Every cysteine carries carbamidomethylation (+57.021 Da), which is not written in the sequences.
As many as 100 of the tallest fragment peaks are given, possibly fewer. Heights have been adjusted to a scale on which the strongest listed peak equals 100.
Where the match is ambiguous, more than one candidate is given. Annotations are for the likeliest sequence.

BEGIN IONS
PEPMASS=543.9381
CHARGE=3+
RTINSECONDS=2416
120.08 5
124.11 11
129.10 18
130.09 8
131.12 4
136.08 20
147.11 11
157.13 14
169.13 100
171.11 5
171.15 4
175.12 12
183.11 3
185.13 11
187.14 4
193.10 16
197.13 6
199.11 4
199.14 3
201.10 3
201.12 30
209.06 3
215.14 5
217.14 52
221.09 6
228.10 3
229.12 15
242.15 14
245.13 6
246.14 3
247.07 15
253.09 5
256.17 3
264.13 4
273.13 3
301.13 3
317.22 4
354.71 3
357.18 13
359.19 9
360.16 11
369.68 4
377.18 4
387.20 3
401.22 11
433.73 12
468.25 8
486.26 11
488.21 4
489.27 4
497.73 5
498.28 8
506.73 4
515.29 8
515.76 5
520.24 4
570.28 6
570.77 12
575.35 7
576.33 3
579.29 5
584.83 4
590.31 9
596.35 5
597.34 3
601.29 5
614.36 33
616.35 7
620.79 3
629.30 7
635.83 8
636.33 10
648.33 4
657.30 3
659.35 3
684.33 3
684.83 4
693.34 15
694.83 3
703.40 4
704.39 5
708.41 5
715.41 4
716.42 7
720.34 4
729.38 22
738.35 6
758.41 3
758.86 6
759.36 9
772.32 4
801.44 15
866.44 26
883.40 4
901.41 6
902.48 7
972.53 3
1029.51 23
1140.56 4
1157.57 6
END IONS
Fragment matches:
| m/z | ion |
|---|---|
| 147.11 | y1 +K |
| 359.19 | y3 +PD |
| 515.29 | y4 +R |
| 614.36 | y5 +V |
| 729.38 | y6 +D |
| 866.44 | y7 +H |
| 433.73 | y7++ |
| 1029.51 | y8 +Y |
| 1157.57 | y9 +Q |
| 579.29 | y9++ |
| 635.83 | y10++ +L |
| 693.34 | y11++ +D |
| 758.86 | y12++ +M |
| 245.13 | b2 +LM |
| 360.16 | b3 +D |
| 601.29 | b5 +LQ |
| 901.41 | b7 +YH |
| 684.83 | b11++ |
| 129.10 | y1-H2O |
| 130.09 | y1-NH3 |
| 596.35 | y5-H2O |
| 570.28 | y9-H2O++ |
| 570.77 | y9-NH3++ |
| 684.33 | y11-H2O++ |
| 883.40 | b7-H2O |
| 217.14 | a2 |
| 357.18 | int. DLQ |
| 468.25 | int. DVRP |
| 488.21 | int. MDLQ |
| 520.24 | int. DLQY |
| 136.08 | imm Y |
| 636.33 | y10++ M+1 |
| 759.36 | y12++ M+1 |
Match: LMDLQYHDVRPDK (almost certain)
Mods: none; Precursor error: -3.4 ppm; Share of listed intensity explained: 43%; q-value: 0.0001; Organism: Nitrospira moscoviensis; Order not shown by the fragments: none

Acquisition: Taxonomy: Nitrospira moscoviensis. Conditions of this sample: run type: fraction series; strain: M-1; genome: NZ_CP011801.1; material: cells; medium: NOB mineral salts medium with nitrite; setting: membrane bioreactor, steady state; extract: soluble protein fraction, high pH reversed-phase fractionated; fraction: high pH fraction 4. Peptides were generated by digestion with trypsin. Instrument: Q Exactive.